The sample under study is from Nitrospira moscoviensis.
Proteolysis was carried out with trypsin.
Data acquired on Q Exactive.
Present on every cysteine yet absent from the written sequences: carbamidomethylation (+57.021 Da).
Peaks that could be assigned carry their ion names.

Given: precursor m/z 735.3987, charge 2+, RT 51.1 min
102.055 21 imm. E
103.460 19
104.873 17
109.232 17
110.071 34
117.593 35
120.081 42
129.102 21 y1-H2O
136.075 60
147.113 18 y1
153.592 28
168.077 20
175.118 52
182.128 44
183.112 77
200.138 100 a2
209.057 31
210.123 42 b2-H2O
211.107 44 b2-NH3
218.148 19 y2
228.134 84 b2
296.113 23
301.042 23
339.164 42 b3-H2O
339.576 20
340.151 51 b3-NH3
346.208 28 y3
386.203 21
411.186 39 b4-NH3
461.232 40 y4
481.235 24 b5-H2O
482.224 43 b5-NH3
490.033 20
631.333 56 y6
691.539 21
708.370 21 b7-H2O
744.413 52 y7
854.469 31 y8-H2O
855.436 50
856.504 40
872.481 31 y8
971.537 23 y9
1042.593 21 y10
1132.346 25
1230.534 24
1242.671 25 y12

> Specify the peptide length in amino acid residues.
14 residues long.

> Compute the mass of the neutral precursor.
1468.783 Da. Working: subtract the proton mass 1.00728 from the m/z, then multiply by 2.

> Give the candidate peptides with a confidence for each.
{"QVEAAVQLGIDQAK": "firm"}